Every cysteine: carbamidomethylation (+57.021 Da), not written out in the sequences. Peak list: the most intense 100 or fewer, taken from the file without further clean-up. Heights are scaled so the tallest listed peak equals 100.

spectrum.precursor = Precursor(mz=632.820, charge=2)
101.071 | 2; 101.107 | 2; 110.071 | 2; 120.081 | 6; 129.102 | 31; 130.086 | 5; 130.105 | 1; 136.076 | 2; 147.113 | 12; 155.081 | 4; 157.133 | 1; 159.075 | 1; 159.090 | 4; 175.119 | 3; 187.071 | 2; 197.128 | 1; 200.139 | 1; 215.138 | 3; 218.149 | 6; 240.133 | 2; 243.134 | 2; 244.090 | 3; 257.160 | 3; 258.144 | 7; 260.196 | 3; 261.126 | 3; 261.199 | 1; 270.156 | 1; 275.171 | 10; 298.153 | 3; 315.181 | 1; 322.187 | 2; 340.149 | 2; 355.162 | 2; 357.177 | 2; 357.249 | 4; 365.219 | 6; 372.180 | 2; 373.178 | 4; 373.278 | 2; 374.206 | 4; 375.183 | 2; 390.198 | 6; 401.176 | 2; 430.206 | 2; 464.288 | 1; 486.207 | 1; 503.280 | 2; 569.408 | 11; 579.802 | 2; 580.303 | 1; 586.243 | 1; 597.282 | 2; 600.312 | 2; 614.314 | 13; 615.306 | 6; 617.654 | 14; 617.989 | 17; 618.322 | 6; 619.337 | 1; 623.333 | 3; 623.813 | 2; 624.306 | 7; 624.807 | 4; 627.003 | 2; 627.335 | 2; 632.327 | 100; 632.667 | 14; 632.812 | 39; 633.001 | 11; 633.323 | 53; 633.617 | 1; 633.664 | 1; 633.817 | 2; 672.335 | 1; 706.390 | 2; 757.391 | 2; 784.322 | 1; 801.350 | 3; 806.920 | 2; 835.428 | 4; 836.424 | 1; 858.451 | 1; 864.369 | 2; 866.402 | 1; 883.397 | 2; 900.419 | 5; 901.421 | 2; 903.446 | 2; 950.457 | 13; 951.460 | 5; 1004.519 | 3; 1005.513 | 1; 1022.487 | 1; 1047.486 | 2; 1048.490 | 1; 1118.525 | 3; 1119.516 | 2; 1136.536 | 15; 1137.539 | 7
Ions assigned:
147.113 y1 +K
218.149 y2 +A
365.219 y3 +F
464.288 y4 +V
706.390 y6 +NQ
835.428 y7 +E
950.457 y8 +D
1136.536 y9 +W
315.181 b2 +KW
430.206 b3 +D
801.350 b6 +ENQ
401.176 b6²⁺
900.419 b7 +V
1047.486 b8 +F
1118.525 b9 +A
129.102 y1-H2O
130.086 y1-NH3
200.139 y2-H2O
298.153 b2-NH3
784.322 b6-NH3
883.397 b7-NH3
101.107 a1
623.813 prec-H2O²⁺
624.306 prec-NH3²⁺
101.071 immonium Q
120.081 immonium F
159.090 immonium W
130.105 y1-H2O isotope
624.807 prec-NH3²⁺ isotope
836.424 y7 isotope
901.421 b7 isotope
951.460 y8 isotope
1048.490 b8 isotope
1137.539 y9 isotope
Possible identities: {"KWDENQVFAK": 0.99}
Chemical formula: C58H85N15O17
Calculated mass: 1263.6248 Da
Matched intensity: 28%
Cleavages seen: 8 of 9
Precursor neutral mass: 1263.625 Da

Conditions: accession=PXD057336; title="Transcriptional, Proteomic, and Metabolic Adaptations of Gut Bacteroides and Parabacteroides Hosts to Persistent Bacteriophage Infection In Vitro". Enzymatic digestion was performed using trypsin. Peptides were fragmented with HCD and the spectra were recorded on Orbitrap Exploris 480.